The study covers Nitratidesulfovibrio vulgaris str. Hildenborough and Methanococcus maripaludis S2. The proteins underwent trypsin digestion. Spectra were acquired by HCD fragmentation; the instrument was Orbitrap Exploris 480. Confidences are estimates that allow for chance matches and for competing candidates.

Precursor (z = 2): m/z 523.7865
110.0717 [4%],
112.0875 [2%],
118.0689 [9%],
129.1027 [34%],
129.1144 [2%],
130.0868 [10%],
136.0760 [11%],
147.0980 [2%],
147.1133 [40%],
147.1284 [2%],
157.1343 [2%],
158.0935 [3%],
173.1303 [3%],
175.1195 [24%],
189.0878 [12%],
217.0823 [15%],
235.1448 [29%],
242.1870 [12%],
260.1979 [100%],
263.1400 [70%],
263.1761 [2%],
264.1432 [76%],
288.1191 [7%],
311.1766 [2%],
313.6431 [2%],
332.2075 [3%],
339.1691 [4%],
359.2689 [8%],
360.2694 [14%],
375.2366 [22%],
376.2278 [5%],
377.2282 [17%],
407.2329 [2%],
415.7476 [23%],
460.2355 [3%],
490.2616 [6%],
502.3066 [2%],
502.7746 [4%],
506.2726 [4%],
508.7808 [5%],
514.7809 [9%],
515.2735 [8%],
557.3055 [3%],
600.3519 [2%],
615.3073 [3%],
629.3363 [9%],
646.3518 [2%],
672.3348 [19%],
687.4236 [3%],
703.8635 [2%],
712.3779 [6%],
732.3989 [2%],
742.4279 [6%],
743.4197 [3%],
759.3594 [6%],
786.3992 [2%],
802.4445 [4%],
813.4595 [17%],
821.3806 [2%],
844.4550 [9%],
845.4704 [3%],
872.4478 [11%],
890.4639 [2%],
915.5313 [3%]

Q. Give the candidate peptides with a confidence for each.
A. SEAIRDSIR
Est. probability: 99%

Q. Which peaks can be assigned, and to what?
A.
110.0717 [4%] none,
112.0875 [2%] Imm-R-NH3,
118.0689 [9%] none,
129.1027 [34%] none,
129.1144 [2%] Imm-R,
130.0868 [10%] none,
136.0760 [11%] none,
147.0980 [2%] none,
147.1133 [40%] none,
147.1284 [2%] none,
157.1343 [2%] none,
158.0935 [3%] y1-NH3,
173.1303 [3%] none,
175.1195 [24%] y1,
189.0878 [12%] a2,
217.0823 [15%] b2,
235.1448 [29%] none,
242.1870 [12%] none,
260.1979 [100%] none,
263.1400 [70%] none,
263.1761 [2%] none,
264.1432 [76%] none,
288.1191 [7%] b3,
311.1766 [2%] none,
313.6431 [2%] none,
332.2075 [3%] none,
339.1691 [4%] none,
359.2689 [8%] none,
360.2694 [14%] none,
375.2366 [22%] y3,
376.2278 [5%] none,
377.2282 [17%] none,
407.2329 [2%] y7-NH3²⁺,
415.7476 [23%] y7²⁺,
460.2355 [3%] none,
490.2616 [6%] y4,
502.3066 [2%] none,
502.7746 [4%] none,
506.2726 [4%] none,
508.7808 [5%] none,
514.7809 [9%] parent-H2O²⁺,
515.2735 [8%] parent-NH3²⁺,
557.3055 [3%] b5,
600.3519 [2%] none,
615.3073 [3%] none,
629.3363 [9%] y5-NH3,
646.3518 [2%] none,
672.3348 [19%] b6,
687.4236 [3%] none,
703.8635 [2%] none,
712.3779 [6%] none,
732.3989 [2%] none,
742.4279 [6%] y6-NH3,
743.4197 [3%] none,
759.3594 [6%] b7,
786.3992 [2%] none,
802.4445 [4%] none,
813.4595 [17%] y7-NH3,
821.3806 [2%] none,
844.4550 [9%] a8,
845.4704 [3%] none,
872.4478 [11%] b8,
890.4639 [2%] none,
915.5313 [3%] none

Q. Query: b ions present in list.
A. b2, b3, b5, b6, b7 and b8.

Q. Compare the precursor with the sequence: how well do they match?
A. Calculated m/z 523.7831 implies an error of +6.5 ppm.

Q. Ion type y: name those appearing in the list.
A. y1, y3, y4 and y7.

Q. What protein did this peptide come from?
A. Putative nickel-responsive regulator (MMP0020, Q6M197, Methanococcus maripaludis), residues 32 to 40.